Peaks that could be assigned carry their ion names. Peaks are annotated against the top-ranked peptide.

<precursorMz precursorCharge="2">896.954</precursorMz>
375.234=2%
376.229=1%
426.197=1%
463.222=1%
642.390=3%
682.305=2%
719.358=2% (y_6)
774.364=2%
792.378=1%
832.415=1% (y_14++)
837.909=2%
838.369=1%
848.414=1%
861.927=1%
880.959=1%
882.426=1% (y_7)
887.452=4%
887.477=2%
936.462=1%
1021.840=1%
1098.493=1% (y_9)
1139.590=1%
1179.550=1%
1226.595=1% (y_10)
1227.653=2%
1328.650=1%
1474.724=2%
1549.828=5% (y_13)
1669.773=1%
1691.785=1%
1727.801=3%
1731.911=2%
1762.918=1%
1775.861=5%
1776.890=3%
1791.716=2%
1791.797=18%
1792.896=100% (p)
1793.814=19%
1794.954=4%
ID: ENPLLKDTYNTIDEK
Chance of being right: 0.90
Modifications: none; Calculated mass: 1791.8891 Da; Cleavages seen: 6 of 14; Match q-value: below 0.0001; Neutral mass: 1791.893 Da

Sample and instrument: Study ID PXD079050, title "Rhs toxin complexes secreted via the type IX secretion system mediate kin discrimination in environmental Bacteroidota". Taxonomy: Chryseobacterium nematophagum. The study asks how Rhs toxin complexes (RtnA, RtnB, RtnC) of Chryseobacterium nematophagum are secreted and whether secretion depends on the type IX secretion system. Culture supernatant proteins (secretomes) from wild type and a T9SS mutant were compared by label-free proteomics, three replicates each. Sample conditions: material: culture supernatant (secreted proteins); time: overnight culture; extract: TCA precipitation. Digestion: trypsin. Data acquired on timsTOF HT.